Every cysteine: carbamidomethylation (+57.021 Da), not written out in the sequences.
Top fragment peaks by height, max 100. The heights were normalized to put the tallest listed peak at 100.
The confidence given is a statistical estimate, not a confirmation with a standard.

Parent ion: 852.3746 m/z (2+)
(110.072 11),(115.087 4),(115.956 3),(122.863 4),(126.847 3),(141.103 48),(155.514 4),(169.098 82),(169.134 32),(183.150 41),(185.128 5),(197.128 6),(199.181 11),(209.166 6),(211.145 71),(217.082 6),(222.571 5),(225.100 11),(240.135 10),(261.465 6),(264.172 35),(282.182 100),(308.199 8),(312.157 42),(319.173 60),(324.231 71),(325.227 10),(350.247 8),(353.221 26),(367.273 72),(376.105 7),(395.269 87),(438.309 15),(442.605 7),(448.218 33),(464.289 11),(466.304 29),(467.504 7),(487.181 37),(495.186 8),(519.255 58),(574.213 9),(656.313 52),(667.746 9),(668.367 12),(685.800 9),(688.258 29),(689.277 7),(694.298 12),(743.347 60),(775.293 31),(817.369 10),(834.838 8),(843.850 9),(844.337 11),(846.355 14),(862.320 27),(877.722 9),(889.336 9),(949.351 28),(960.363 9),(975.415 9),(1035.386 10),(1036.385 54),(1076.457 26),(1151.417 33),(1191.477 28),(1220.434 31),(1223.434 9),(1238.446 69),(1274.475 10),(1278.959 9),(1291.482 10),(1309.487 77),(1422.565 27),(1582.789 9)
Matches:
1) APLLASDSSSSGGSHSED, 0.99
Molecular formula: C67H106N20O32
Theoretical neutral mass: 1702.7282 Da
Error: +3.8 ppm
Share of listed intensity explained: 62%
Cleavages seen: 12 of 17
Protein match: Serine/threonine-protein phosphatase 6 regulatory subunit 2 (PPP6R2, O75170)
Measured neutral mass: 1702.735 Da
Peak identities: {"110.072": "immonium H", "141.103": "a_2", "169.098": "b_2", "183.150": "internal-PL-28", "185.128": "internal-LA", "211.145": "internal-PL", "217.082": "internal-SE", "225.100": "internal-SH", "264.172": "b_3-18", "282.182": "b_3", "324.231": "internal-PLL", "367.273": "a_4", "395.269": "b_4", "438.309": "a_5", "466.304": "b_5", "487.181": "y_4", "574.213": "y_5", "668.367": "b_7", "688.258": "y_7", "775.293": "y_8", "862.320": "y_9", "949.351": "y_10", "1036.385": "y_11", "1151.417": "y_12", "1220.434": "y_13-18", "1238.446": "y_13", "1291.482": "y_14-18", "1309.487": "y_14", "1422.565": "y_15"}

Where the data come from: The specimen is from Homo sapiens. Fragmentation by HCD.